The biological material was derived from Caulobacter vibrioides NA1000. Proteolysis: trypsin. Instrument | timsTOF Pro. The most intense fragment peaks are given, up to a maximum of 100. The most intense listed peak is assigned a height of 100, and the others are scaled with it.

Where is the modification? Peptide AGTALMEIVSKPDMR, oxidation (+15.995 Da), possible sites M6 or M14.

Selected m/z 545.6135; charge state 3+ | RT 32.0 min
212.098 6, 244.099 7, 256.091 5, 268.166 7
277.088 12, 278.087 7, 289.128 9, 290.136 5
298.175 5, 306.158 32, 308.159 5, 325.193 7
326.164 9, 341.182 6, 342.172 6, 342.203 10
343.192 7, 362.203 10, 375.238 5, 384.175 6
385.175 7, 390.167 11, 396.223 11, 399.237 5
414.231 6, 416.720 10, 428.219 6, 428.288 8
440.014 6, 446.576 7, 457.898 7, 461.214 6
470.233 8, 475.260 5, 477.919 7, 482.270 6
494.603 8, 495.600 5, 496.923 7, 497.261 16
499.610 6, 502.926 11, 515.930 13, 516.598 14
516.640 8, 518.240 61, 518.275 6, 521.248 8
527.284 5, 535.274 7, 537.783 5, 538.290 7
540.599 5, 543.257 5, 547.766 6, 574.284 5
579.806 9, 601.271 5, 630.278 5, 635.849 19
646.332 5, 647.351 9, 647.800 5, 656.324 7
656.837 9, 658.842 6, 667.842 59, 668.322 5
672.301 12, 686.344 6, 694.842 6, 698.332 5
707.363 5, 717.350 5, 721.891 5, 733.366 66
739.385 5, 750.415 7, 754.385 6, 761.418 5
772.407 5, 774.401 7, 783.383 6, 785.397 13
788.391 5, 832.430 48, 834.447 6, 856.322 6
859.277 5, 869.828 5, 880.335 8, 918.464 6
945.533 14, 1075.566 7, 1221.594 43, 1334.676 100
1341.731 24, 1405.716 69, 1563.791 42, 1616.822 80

The position is M6, as in AGTALM[Oxidation]EIVSKPDMR. Ion(s) y4 at 518.240, y6 at 733.366 and y7 at 832.430: match for M6, no match for M14.

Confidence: almost certain
Peak identities: 289.13 [y2-NH3], 306.16 [y2], 341.18 [int(KPD)], 342.20 [int(EIV)], 390.17 [int(LM[Oxidation]E)], 396.22 [b5-H2O], 414.23 [b5], 416.72 [y7++], 428.29 [int(IVSK)], 502.93 [y13+++], 518.24 [y4], 537.78 [y9++], 543.26 [b6-H2O], 646.33 [y5], 658.84 [y11-H2O++], 667.84 [y11++], 672.30 [b7-H2O], 694.84 [y12-NH3++], 733.37 [y6], 832.43 [y7], 1221.59 [y10], 1334.68 [y11], 1405.72 [y12], 1563.79 [y14]